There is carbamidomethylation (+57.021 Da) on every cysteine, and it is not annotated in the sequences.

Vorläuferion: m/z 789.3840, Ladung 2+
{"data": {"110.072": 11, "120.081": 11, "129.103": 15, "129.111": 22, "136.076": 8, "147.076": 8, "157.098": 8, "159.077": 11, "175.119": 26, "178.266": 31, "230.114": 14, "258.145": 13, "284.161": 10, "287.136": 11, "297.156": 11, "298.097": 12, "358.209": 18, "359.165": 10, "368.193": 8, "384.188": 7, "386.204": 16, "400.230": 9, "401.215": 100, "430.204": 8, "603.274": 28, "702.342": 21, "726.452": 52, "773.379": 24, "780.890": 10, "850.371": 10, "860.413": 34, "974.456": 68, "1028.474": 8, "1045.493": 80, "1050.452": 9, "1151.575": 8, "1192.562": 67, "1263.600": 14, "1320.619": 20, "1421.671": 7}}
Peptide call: GVTGAFANSAVSDPQ[Deamidated]R - 98%
PTMs: deamidation on Q15 | Chemical formula: C66H104N20O25 | Calculated monoisotopic mass: 1576.7481 Da | Mass error: +3.4 ppm | Share of listed intensity explained: 75% | Bonds covered: 12 of 15 | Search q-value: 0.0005 | Taxon: Rhizobium etli | Residues whose order the peaks leave open: G1-V2, S12-D13, P14-Q15
Peak identities: 175.119 -> y1; 401.215 -> y3; 603.274 -> y5; 702.342 -> y6; 773.379 -> y7; 860.413 -> y8; 974.456 -> y9; 1045.493 -> y10; 1192.562 -> y11; 1263.600 -> y12; 1320.619 -> y13; 1421.671 -> y14; 157.098 -> b2; 258.145 -> b3; 386.204 -> b5; 287.136 -> y2-NH3; 384.188 -> y3-NH3; 1028.474 -> y10-NH3; 297.156 -> b4-H2O; 368.193 -> b5-H2O; 129.103 -> a2; 358.209 -> a5; 159.077 -> int TG; 230.114 -> int TGA; 120.081 -> immonium F

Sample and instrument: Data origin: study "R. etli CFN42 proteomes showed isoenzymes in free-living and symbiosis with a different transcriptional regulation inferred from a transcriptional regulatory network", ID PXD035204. Sample from Rhizobium etli CFN 42. The sample: strain: CFN42; material: free-living cells; setting: free-living culture; time: 6 h growth; medium: minimal medium with ammonium chloride and succinate. Cleavage enzyme: trypsin. Instrument and fragmentation method: LTQ, HCD.